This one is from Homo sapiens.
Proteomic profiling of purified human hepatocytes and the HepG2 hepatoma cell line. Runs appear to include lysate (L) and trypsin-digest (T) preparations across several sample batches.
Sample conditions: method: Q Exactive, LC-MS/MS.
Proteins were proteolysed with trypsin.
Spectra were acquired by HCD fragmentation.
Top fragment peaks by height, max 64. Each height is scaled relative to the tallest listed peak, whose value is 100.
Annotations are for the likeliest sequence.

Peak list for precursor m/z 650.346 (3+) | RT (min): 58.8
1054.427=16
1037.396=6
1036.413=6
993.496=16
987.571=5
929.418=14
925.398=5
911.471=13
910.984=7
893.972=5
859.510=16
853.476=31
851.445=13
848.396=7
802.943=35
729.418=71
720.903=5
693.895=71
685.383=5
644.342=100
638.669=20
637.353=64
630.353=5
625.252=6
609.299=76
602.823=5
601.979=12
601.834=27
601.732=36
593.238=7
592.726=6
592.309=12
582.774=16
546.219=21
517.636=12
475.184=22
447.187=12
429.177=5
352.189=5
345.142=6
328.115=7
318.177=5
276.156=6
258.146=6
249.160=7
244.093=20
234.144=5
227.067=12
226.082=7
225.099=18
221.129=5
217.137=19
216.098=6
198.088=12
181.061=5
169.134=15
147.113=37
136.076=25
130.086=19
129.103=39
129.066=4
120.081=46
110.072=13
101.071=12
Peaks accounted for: a(1) = 101.071, imm F = 120.081, y(1)-H2O = 129.103, y(1)-NH3 = 130.086, y(1) = 147.113, a(2) = 216.098, b(2)-H2O = 226.082, b(2)-NH3 = 227.067, y(2) = 234.144, b(2) = 244.093, b(3)-NH3 = 328.115, b(3) = 345.142, b(4)-NH3 = 475.184, b(5)-NH3 = 546.219, y(11)^2 = 601.834, y(12)^2 = 637.353, precursor-H2O^3 = 644.342, y(13)-NH3^2 = 685.383, y(13)^2 = 693.895, y(14)-NH3^2 = 720.903, y(14)^2 = 729.418, y(15)^2 = 802.943, y(16)^2 = 853.476, y(8) = 859.510, y(17)^2 = 910.984, y(9) = 987.571
Peptide: QDTFALASQQKAARAQSK
Match confidence: high, 99%
Chemical formula: C82H137N27O28 | Theoretical neutral mass: 1948.0126 Da | Intensity explained: 59% | Bond coverage: 11 of 17 | Protein: 3-ketoacyl-CoA thiolase, peroxisomal (ACAA1, P09110) | Residues: 199-216 | Observed mass: 1948.016 Da